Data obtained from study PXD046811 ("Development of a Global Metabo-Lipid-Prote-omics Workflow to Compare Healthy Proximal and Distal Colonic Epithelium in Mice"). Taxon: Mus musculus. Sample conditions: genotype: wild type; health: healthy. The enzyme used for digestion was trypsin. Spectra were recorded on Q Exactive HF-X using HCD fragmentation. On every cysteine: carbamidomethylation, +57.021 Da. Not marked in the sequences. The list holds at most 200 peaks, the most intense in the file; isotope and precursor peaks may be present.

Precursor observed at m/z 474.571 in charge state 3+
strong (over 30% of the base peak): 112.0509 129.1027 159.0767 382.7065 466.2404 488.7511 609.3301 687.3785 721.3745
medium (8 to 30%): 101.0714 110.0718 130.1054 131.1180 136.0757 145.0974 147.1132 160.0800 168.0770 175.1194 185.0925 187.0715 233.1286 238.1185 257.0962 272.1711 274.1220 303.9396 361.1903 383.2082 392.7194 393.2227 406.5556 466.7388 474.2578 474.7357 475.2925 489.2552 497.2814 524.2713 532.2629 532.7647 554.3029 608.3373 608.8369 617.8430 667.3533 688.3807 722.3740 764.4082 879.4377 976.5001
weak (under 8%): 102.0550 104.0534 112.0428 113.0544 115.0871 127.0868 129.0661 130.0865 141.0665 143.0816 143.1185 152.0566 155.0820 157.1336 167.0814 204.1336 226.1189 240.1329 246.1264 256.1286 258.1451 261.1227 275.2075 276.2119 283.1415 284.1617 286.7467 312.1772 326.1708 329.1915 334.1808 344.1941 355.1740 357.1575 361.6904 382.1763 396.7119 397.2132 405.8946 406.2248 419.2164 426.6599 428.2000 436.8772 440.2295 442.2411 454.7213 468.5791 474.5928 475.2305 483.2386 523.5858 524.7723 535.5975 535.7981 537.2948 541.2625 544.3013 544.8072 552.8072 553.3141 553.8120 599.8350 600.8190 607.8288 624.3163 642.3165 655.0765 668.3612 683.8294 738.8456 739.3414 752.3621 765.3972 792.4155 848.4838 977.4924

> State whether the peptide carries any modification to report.
No, nothing to report.

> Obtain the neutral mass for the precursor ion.
Applying (m/z − 1.00728) × 3 yields 1420.691 Da.

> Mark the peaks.
175.1194,y1
272.1711,y2
537.2948,y4
624.3163,y5
721.3745,y6
361.1903,y6 2+
792.4155,y7
396.7119,y7 2+
879.4377,y8
440.2295,y8 2+
976.5001,y9
488.7511,y9 2+
524.2713,y10 2+
436.8772,y12 3+
274.1220,b2
357.1575,b3-H2O
428.2000,b4-H2O
246.1264,a2
101.0714,immonium Q
110.0718,immonium H
361.6904,y6 2+ iso1
397.2132,y7 2+ iso1
489.2552,y9 2+ iso1
524.7723,y10 2+ iso1
722.3740,y6 iso1

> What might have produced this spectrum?
LCTAPSAPSQHPR (99%)